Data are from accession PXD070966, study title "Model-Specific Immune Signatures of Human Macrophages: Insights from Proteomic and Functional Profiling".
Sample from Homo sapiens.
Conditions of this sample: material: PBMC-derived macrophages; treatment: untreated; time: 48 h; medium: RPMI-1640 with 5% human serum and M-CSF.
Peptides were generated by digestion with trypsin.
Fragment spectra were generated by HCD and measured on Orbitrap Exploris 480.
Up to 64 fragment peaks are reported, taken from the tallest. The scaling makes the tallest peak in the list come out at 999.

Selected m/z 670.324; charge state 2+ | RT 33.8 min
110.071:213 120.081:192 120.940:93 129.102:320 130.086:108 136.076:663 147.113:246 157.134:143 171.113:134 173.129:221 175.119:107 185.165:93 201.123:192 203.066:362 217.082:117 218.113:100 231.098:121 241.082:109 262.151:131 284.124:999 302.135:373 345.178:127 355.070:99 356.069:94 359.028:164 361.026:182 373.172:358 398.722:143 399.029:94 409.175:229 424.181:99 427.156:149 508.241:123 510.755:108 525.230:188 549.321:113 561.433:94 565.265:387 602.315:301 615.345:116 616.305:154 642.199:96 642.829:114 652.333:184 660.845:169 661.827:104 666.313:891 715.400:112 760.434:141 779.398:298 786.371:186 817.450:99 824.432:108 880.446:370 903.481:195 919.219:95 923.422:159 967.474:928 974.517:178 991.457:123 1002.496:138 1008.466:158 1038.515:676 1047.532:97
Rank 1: DSVASTITGVM(+15.99)DK
Assignment confidence: high
Modified residues: oxidation on M11 | Molecular formula: C54H94N14O23S | Theoretical neutral mass: 1338.6337 Da | Bond coverage: 10 of 12 | Species: Homo sapiens | Observed mass: 1338.633 Da
Interpreted peaks:
y1-H2O: 129.10
y1-NH3: 130.09
y1: 147.11
internal-VA: 171.11
b2: 203.07
b3-H2O: 284.12
b3: 302.14
a4: 345.18
b4: 373.17
y3: 409.18
y4: 508.24
y10-H2O 2+: 510.76
y5: 565.27
y6-CH4SO: 602.32
y6: 666.31
y7-CH4SO: 715.40
y7: 779.40
y8: 880.45
y9-CH4SO: 903.48
y9: 967.47
y10-CH4SO: 974.52
y10: 1038.52